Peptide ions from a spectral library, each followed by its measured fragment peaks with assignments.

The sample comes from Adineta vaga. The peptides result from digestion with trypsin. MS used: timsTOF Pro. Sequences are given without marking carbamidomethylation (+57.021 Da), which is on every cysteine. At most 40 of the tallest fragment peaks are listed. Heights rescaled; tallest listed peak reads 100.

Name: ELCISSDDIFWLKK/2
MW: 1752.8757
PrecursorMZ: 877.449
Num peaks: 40
312.154 5
360.133 2
385.155 12 b3-H2O
388.293 6 y3
403.166 16 b3
425.242 7
470.247 3
491.171 4
516.249 7 b4
574.373 8 y4
585.275 2 b5-H2O
603.284 4 b5
688.353 2
721.436 5 y5
723.444 2
747.383 3 y12-H2O^2
748.383 3
789.401 4
834.527 4 y6
851.360 3
902.360 5 b8-H2O
902.486 4
920.366 4 b8
949.537 2
964.444 3
1064.577 12 y8
1151.579 16
1151.613 5 y9
1220.632 3 y10-H2O
1238.642 30 y10
1351.727 5 y11
1397.703 3
1511.764 31 y12
1735.870 40
1752.987 9
1753.881 100 parent
1756.008 7
2603.522 3
3505.046 2
5000.000 4
Confidence: 99%

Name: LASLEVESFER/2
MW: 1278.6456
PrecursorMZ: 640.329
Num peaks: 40
243.132 4 internal LE
272.160 12 b3
330.166 4 internal SLE
339.239 7
357.243 5
357.252 4
358.156 5
367.235 8 b4-H2O
451.234 7 y3
464.289 4
496.274 10 b5-H2O
502.230 4
514.285 14 b5
523.304 4
538.263 38 y4
539.768 6
584.283 4
589.290 4
612.349 4
622.335 5
630.790 5
631.317 5 parent-H2O^2
649.292 14 y5-H2O
656.331 4
667.306 81 y5
766.372 100 y6
795.387 4
866.417 10
877.398 8 y7-H2O
895.416 98 y7
905.438 4
922.439 4
995.467 10
1008.496 29 y8
1095.532 65 y9
1108.558 7
1166.579 20 y10
1261.576 6
1278.653 25
1280.553 9
Confidence: 99%